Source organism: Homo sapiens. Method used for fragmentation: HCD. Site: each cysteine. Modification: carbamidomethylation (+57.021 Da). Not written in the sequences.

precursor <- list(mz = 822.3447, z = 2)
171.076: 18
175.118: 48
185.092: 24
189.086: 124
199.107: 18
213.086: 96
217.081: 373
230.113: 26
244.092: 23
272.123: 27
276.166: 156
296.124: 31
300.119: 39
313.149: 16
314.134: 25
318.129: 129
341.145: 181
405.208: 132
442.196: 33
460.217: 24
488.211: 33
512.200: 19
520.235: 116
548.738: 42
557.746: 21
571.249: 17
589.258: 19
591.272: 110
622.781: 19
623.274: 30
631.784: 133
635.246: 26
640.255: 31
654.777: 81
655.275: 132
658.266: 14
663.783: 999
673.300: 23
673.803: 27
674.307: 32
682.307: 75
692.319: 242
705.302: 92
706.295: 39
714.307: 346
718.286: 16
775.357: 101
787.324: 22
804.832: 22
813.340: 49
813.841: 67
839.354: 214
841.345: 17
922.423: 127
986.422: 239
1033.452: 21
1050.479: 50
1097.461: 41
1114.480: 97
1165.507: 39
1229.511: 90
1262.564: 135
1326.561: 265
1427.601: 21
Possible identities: {"SETPDQFM(ox)TADETR": "confident, 99%"}
Modified residues: oxidation on M8
Molecular formula: C66H102N18O29S
Error: -2.0 ppm
Share of listed intensity explained: 93%
Bond coverage: 12 of 13
From protein: CD44 antigen (CD44, P16070)
Protein positions: 718-731
Organism: Homo sapiens
Stretches of unproven order: S1-E2
Ion assignments:
663.783 y11 2+
217.081 b2
714.307 y12 2+
1326.561 y11
692.319 y6
986.422 y8
839.354 y7
341.145 int. PDQ
276.166 y2
1262.564 y11-CH4SO
631.784 y11-CH4SO 2+
655.275 y11-NH3 2+
405.208 y3
318.129 b3
922.423 y8-CH4SO
189.086 a2
520.235 y4
591.272 y5
775.357 y7-CH4SO
1114.480 y9
213.086 int. PD
705.302 y12-H2O 2+
1229.511 y10
654.777 y11-H2O 2+
682.307 y12-CH4SO 2+
813.841 prec-H2O 2+ isotope
1050.479 y9-CH4SO
813.340 prec-H2O 2+
175.118 y1
548.738 y9-H2O 2+
1097.461 y9-NH3
1165.507 y10-CH4SO
300.119 b3-H2O
488.211 int. PDQF
674.307 y6-H2O
296.124 int. TPD-H2O
640.255 b6-H2O
635.246 int. PDQFM(ox)
314.134 int. TPD
185.092 int. PD-CO
244.092 int. DQ
787.324 b7-H2O
557.746 y9 2+
1427.601 y12
512.200 b5-H2O
199.107 int. TP
658.266 b6